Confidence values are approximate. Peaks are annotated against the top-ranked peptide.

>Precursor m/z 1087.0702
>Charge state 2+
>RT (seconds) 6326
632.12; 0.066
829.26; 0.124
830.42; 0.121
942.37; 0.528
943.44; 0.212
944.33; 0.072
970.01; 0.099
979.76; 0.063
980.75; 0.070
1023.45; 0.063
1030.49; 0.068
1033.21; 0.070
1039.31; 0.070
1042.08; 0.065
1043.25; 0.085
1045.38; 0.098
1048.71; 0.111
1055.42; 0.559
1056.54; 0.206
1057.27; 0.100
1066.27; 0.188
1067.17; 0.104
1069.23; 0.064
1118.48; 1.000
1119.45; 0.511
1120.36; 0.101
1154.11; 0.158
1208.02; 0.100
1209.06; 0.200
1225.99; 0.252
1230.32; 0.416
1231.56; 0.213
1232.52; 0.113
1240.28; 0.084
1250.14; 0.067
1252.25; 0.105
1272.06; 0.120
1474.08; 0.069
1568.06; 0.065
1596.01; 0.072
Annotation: -
Best hit: unassigned

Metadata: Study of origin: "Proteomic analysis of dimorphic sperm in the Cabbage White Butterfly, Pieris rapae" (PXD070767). The material is from Pieris rapae rapae. Recorded for this sample: health: wild-caught adult male. Cleavage enzyme: trypsin. Data were collected with CID fragmentation on Orbitrap Fusion Lumos. MS2 resolution: low (0.5 m/z tolerance).